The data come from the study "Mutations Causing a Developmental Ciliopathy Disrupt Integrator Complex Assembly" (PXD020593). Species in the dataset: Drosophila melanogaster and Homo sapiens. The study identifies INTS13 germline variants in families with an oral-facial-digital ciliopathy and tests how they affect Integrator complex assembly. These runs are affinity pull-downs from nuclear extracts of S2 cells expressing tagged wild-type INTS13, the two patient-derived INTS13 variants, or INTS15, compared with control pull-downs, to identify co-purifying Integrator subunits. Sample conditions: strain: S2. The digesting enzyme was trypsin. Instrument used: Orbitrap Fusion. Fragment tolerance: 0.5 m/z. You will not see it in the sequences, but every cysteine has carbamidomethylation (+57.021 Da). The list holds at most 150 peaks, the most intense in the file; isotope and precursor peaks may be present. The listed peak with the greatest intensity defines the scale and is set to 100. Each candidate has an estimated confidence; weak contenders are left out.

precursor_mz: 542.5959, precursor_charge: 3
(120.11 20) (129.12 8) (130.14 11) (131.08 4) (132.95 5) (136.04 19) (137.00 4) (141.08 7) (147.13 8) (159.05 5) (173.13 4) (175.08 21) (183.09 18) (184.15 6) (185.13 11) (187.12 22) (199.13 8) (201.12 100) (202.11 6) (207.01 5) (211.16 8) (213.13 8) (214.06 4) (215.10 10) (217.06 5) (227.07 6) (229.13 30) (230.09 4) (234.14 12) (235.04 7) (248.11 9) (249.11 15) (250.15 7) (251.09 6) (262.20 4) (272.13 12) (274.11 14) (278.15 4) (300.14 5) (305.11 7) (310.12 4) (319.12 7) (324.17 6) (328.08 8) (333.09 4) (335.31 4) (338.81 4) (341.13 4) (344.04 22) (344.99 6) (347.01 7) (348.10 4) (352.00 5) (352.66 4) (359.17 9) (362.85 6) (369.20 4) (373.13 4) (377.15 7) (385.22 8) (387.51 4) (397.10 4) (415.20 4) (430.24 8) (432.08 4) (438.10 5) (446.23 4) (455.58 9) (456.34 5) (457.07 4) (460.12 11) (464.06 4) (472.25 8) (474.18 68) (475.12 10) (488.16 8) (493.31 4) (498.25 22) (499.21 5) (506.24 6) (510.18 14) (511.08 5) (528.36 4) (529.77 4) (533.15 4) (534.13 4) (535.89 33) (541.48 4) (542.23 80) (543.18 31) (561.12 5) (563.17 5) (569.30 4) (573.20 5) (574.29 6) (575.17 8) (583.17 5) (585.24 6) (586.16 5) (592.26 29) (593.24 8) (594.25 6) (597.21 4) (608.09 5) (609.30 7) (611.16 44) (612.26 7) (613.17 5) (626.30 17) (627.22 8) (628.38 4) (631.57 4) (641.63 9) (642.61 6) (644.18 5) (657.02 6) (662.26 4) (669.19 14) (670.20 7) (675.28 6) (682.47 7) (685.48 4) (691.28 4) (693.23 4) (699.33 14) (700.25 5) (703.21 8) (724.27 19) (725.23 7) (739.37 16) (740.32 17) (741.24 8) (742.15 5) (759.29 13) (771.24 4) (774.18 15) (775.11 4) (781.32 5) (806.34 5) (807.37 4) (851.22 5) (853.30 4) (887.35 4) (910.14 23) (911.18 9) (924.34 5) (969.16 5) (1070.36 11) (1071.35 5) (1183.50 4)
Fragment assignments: 175.08 y1 +R, 377.15 y3 +SD, 474.18 y4 +P, 611.16 y5 +H, 724.27 y6 +L, 455.58 y7²⁺ +W, 1070.36 y8 +C, 535.89 y8²⁺, 1183.50 y9 +L, 592.26 y9²⁺, 641.63 y10²⁺ +V, 699.33 y11²⁺ +D, 229.13 b2 +DL, 344.04 b3 +D, 669.19 b11²⁺, 272.13 y2-H2O, 201.12 a2, 159.05 W immonium, 475.12 y4 M+1, 612.26 y5 M+1, 725.23 y6 M+1, 1071.35 y8 M+1
Likeliest peptide: DLDVLCWLHPSDR (prob. 99%)
Share of listed intensity explained: 33%
Neutral mass: 1624.766 Da
Order taken from the database: D1-L2